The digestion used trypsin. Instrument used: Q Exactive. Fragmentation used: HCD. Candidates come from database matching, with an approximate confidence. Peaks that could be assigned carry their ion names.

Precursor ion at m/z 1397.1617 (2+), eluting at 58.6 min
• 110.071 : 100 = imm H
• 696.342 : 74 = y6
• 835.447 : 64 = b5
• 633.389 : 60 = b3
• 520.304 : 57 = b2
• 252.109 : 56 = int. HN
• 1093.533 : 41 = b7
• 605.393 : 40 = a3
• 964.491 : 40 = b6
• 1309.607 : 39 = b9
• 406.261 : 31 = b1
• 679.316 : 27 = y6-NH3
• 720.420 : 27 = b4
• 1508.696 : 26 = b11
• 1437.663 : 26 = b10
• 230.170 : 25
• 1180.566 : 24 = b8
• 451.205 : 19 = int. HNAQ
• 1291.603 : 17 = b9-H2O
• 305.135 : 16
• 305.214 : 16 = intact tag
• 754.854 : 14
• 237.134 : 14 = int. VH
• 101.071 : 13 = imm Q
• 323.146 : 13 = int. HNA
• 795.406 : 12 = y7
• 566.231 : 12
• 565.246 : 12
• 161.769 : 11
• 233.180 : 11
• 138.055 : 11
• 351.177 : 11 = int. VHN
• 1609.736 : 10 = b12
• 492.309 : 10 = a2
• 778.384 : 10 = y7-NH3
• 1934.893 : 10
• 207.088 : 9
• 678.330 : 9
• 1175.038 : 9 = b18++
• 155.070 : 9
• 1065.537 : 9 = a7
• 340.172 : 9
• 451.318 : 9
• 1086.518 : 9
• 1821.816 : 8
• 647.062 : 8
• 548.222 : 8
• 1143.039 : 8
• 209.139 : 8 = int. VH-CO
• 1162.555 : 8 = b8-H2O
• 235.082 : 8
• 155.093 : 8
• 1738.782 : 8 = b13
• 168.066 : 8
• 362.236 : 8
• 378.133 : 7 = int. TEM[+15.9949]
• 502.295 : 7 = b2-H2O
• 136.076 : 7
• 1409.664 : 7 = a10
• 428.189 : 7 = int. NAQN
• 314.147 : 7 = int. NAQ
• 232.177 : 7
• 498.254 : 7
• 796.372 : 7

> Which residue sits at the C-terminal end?
L/I (leucine or isoleucine).

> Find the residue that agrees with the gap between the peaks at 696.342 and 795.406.
The interval measures 99.064 and matches valine (V), residue mass 99.068.

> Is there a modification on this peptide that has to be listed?
Yes, as follows: a TMTpro tag on the N-terminus and oxidation on M14.

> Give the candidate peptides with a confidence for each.
[+304.2071]-TNISDEESEQATEM[+15.9949]LVHNAQNL (prob. 99%)

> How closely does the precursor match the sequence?
Calculated m/z 1397.1620 implies an error of -0.2 ppm.

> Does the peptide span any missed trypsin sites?
No missed sites.

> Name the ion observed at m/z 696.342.
m/z 696.342 is due to y6, that is, the last 6 residues (HNAQNL), charge 1+.

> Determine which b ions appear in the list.
b1, b2, b3, b4, b5, b6, b7, b8, b9, b10, b11, b12, b13 and b18.